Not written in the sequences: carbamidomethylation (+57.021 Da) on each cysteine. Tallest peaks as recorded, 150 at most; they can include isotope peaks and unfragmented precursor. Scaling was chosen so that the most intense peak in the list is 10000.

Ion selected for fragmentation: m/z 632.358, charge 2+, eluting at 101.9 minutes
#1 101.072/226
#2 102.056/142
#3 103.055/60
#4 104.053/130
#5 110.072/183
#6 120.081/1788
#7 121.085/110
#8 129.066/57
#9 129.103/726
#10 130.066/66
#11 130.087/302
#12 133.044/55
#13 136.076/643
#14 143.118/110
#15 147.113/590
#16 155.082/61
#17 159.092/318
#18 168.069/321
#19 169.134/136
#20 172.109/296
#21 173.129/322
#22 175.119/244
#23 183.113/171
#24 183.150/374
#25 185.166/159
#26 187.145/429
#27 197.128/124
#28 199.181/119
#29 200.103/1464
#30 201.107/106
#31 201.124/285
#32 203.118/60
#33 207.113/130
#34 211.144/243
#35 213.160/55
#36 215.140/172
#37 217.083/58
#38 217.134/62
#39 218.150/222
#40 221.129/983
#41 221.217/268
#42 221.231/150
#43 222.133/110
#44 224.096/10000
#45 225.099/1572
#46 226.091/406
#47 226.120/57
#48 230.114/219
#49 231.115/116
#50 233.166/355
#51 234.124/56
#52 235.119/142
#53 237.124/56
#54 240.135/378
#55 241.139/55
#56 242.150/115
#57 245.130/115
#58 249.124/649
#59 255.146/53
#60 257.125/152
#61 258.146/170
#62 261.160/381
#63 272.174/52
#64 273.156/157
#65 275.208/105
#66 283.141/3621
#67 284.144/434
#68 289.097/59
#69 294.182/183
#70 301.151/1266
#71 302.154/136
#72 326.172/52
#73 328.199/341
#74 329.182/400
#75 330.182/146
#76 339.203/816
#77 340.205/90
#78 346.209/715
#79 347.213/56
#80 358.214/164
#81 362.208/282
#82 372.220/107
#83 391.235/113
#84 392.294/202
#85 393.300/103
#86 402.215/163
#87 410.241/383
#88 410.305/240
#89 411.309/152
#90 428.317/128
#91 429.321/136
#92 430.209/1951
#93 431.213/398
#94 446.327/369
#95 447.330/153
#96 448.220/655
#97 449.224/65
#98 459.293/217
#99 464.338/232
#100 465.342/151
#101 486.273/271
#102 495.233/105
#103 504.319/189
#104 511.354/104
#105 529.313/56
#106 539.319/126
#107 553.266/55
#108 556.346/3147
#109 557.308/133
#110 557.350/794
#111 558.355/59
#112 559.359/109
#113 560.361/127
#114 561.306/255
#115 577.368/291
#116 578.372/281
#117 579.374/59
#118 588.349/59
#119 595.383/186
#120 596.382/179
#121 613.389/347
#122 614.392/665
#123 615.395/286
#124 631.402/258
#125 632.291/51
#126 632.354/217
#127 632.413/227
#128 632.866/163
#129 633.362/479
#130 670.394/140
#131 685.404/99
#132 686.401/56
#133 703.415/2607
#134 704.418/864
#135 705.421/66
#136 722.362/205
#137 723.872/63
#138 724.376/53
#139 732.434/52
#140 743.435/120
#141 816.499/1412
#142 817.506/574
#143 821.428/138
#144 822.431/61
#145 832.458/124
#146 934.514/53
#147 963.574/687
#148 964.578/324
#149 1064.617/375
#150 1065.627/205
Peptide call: [Carbamyl]-GVTFLFPIQAK [confident, 99%]
Modifications: carbamylation on the N-terminus; Chemical formula: C61H94N14O15; Calculated monoisotopic mass: 1262.7023 Da; Share of listed intensity explained: 56%; Bond coverage: 9 of 10; From protein: Nucleolar RNA helicase 2 (DDX21, Q9NR30); Species: Homo sapiens
Peak identities:
| m/z | ion |
|---|---|
| 283.141 | b3-H2O |
| 556.346 | y5 |
| 703.415 | y6 |
| 430.209 | b4-H2O |
| 120.081 | Imm-F |
| 200.103 | b2 |
| 816.499 | y7 |
| 301.151 | b3 |
| 221.129 | internal TF-CO |
| 704.418 | y6 iso1 |
| 339.203 | internal PIQ |
| 557.350 | y5 iso1 |
| 129.103 | y1-H2O |
| 346.209 | y3 |
| 963.574 | y8 |
| 448.220 | b4 |
| 249.124 | internal TF |
| 147.113 | y1 |
| 817.506 | y7 iso1 |
| 284.144 | b3-H2O iso1 |
| 329.182 | y3-NH3 |
| 431.213 | b4-H2O iso1 |
| 410.241 | internal PIQA |
| 261.160 | internal FL |
| 1064.617 | y9 |
| 183.150 | internal PI-CO |
| 233.166 | internal FL-CO |
| 328.199 | y3-H2O |
| 964.578 | y8 iso1 |
| 130.087 | y1-NH3 |
| 172.109 | a2 |
| 201.124 | y2-NH3 |
| 362.208 | internal TFL |
| 486.273 | internal FPIQ |
| 561.306 | b5 |
| 211.144 | internal PI |
| 101.072 | Imm-Q |
| 218.150 | y2 |
| 459.293 | y4 |
| 1065.627 | y9 iso1 |
| 358.214 | internal LFP |
| 273.156 | a3 |
| 330.182 | y3-NH3 iso1 |
| 302.154 | b3 iso1 |
| 539.319 | y5-NH3 |
| 231.115 | internal TF-H2O |
| 242.150 | internal IQ |
| 245.130 | internal FP |
| 121.085 | Imm-F iso1 |
| 222.133 | internal TF-CO iso1 |
| 201.107 | b2 iso1 |
| 340.205 | internal PIQ iso1 |
| 705.421 | y6 iso2 |
| 449.224 | b4 iso1 |
| 217.134 | internal FP-CO |
| 558.355 | y5 iso2 |
| 347.213 | y3 iso1 |

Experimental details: Sample source (organism): Homo sapiens. Protein digestion was performed with trypsin. Fragmentation technique: HCD.